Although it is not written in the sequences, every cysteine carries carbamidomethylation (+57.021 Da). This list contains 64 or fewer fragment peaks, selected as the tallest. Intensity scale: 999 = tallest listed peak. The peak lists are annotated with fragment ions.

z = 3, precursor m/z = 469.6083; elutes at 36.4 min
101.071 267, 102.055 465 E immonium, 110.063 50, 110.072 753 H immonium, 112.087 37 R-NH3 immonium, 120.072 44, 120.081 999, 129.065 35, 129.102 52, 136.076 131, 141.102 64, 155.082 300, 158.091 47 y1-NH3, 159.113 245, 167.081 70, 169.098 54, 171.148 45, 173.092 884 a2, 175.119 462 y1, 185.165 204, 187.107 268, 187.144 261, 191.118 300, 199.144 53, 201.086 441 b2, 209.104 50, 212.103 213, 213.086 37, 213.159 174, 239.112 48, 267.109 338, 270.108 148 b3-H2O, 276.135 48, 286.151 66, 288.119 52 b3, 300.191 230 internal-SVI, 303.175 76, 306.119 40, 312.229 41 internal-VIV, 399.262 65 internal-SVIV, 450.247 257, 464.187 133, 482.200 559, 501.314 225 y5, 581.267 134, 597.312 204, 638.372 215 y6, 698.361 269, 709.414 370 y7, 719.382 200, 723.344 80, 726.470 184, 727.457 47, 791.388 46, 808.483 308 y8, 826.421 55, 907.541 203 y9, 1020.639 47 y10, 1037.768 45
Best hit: AESVIVVAHGGVIR - 99%
PTMs: none; Calculated monoisotopic mass: 1405.8041 Da; Explained intensity: 43%; Backbone bonds with an ion: 9 of 13; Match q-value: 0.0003; Neutral mass: 1405.803 Da; Order not shown by the fragments: A1-E2, G10-I13
Probable co-eluting peptide: HETNVQTFFQR (3+), giving 267.109 is b2, 303.175 is y2, 450.247 is y3, 482.200 is b4, 581.267 is b5, 597.312 is y4, 698.361 is y5, 826.421 is y6

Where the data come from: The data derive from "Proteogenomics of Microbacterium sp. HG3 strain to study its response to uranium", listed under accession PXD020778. Organism(s): Microbacterium sp. Conditions of this sample: strain: HG3. Peptides were generated by digestion with trypsin. Analysis was carried out on Q Exactive HF.